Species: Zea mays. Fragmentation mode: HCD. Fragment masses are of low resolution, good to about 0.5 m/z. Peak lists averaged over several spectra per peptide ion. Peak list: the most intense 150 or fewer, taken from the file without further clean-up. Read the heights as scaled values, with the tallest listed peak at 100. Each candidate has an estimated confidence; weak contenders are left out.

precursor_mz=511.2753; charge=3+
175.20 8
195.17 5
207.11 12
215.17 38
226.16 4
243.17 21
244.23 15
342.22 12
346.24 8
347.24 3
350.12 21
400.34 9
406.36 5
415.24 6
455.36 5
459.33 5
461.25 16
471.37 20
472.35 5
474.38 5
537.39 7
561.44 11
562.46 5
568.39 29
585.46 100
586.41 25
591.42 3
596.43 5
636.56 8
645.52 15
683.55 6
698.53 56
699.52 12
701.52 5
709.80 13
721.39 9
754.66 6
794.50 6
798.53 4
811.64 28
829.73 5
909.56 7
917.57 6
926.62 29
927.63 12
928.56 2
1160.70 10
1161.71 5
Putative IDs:
- IEESFDLINARPK - 99%
Chemical formula: C68H110N18O22
Monoisotopic mass: 1530.8042 Da
Share of listed intensity explained: 77%
Cleavages seen: 11 of 12
Fragment ions: 585.46 (y5), 698.53 (y6), 215.17 (a2), 926.62 (y8), 568.39 (y5-NH3), 811.64 (y7), 586.41 (y5 13C), 243.17 (b2), 350.12 (y6++), 471.37 (y4), 244.23 (y2), 645.52 (y11++), 709.80 (y12++), 927.63 (y8 13C), 699.52 (y6 13C), 1160.70 (y10), 721.39 (b6), 400.34 (y3), 537.39 (y9++), 909.56 (y8-NH3), 406.36 (y7++), 1161.71 (y10 13C), 459.33 (b4), 474.38 (b8++), 472.35 (y4 13C)